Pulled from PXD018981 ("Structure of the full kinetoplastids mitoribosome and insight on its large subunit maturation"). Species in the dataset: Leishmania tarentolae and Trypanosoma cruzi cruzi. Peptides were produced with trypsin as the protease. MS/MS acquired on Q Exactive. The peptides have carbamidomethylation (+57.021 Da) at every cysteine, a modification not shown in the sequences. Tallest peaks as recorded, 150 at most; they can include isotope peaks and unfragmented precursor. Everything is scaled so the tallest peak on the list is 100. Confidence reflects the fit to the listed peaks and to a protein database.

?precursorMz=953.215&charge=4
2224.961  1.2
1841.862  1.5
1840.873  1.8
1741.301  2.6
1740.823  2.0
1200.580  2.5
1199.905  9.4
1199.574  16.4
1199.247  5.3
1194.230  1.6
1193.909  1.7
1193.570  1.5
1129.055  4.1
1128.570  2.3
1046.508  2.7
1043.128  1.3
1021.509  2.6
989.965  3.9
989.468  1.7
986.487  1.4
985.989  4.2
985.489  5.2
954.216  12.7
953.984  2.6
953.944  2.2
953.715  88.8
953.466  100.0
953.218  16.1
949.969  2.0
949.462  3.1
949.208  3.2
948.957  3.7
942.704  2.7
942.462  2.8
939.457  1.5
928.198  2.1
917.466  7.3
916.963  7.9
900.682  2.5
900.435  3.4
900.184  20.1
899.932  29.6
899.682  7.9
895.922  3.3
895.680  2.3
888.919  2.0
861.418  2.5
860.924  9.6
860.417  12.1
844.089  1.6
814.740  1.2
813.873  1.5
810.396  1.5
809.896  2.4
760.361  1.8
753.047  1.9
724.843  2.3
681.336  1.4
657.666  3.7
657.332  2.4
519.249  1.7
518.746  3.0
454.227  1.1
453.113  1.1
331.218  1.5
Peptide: TLPNQESREPESSVSQAHITVAPTVDECSTLDRR, probability 0.90
PTMs: only the fixed ones; Bonds covered: 12 of 33; Order not shown by the fragments: T1-L2, P3-S12, S13-V14, S15-A17, P23-D26, C28-D32
Interpreted peaks: 899.932 -> y32(4+)+i | 900.184 -> y32(4+)+2i | 1199.574 -> y32(3+)+i | 953.218 -> precursor(4+) | 860.417 -> y15(2+) | 860.924 -> y15(2+)+i | 1199.905 -> y32(3+)+2i | 916.963 -> y16(2+) | 899.682 -> y32(4+) | 917.466 -> y16(2+)+i | 1199.247 -> y32(3+) | 985.489 -> y17(2+) | 985.989 -> y17(2+)+i | 989.965 -> b18(2+)+i | 948.957 -> precursor-NH3(4+) | 657.666 -> y17(3+)+i | 900.435 -> y32(4+)+3i | 949.208 -> precursor-NH3(4+)+i | 949.462 -> precursor-NH3(4+)+2i | 518.746 -> y8(2+) | 1741.301 -> y31-NH3(2+) | 861.418 -> y15(2+)+2i | 809.896 -> y14(2+) | 657.332 -> y17(3+) | 724.843 -> y12(2+) | 1128.570 -> y20(2+) | 1740.823 -> y31-H2O(2+) | 1840.873 -> b17 | 760.361 -> y13(2+) | 989.468 -> b18(2+) | 519.249 -> y8(2+)+i | 1841.862 -> b17+i | 810.396 -> y14(2+)+i | 331.218 -> y2 | 986.487 -> y17(2+)+2i | 814.740 -> y22(3+) | 454.227 -> y7(2+)